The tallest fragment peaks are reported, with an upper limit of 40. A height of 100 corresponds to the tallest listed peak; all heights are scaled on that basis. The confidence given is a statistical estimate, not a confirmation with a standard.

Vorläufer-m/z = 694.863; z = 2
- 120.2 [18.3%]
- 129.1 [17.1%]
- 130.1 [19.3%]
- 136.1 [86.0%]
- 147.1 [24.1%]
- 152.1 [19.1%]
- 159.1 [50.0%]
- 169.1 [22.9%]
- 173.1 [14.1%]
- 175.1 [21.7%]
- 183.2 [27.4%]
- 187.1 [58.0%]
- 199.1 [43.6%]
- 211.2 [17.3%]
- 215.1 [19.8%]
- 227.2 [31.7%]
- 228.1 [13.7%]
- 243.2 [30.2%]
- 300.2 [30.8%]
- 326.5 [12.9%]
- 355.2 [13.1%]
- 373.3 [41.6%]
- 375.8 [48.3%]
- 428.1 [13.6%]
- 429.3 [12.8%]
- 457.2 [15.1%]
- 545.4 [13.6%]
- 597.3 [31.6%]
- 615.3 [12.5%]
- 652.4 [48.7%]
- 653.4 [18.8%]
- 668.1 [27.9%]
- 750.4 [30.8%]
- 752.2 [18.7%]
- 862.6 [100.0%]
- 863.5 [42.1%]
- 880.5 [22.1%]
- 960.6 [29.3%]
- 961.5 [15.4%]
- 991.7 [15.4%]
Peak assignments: 175.1 [y(1)+ +R]; 373.3 [y(3)+ +PT]; 653.4 [y(5)+ +VT[Phospho]]; 750.4 [y(6)+ +P]; 375.8 [y(6)++]; 960.6 [y(8)+ +PL]; 545.4 [y(9)++ +E]; 187.1 [b(2)+ +SV]; 300.2 [b(3)+ +I]; 429.3 [b(4)+ +E]; 355.2 [y(3)-H2O+]; 652.4 [y(6)-H3PO4+]; 862.6 [y(8)-H3PO4+]; 991.7 [y(9)-H3PO4+]; 169.1 [b(2)-H2O+]; 159.1 [a(2)+]; 961.5 [y(8)+ 13C]
ID: SVIEPLPVT[Phospho]PTR
Conf.: highly likely, 95%
Modifications: phosphorylation on T9
Formula: C59H102N15O21P
Calculated mass: 1387.7112 Da
Matched intensity: 50%
Cleavages seen: 7 of 11
Source protein: Serine/threonine-protein kinase PAK 1 (Pak1, O88643)
Taxon: Mus musculus
Order not shown by the fragments: S1-V2, P5-L6, V8-T9, P10-T11

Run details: Biological source: Mus musculus. The mass spectrometer used for acquisition was Orbitrap Fusion Lumos. Expect fragment mass errors of up to 0.5 m/z.